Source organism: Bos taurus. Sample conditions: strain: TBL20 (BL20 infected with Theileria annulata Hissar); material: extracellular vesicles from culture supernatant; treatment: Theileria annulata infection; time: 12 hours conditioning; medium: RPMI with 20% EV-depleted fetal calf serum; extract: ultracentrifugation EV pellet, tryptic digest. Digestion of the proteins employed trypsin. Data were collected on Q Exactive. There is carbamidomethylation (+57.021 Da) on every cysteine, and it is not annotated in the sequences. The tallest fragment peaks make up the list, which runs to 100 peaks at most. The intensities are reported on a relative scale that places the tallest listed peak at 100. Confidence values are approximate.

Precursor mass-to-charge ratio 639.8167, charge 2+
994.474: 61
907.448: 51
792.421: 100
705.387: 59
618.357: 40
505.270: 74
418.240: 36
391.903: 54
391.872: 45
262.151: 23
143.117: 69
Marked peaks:
m/z 262.15: y2 +SR
m/z 418.24: y4 +GV
m/z 505.27: y5 +S
m/z 618.36: y6 +I
m/z 705.39: y7 +S
m/z 792.42: y8 +S
m/z 907.45: y9 +D
m/z 994.47: y10 +S
m/z 143.12: a2
What it could be:
- GLNSDSSISGVSR (confidence 99%)
PTMs: none
Precursor mass error: -1.8 ppm
Bonds covered: 8 of 12
Order not shown by the fragments: G1-N3, G10-V11, S12-R13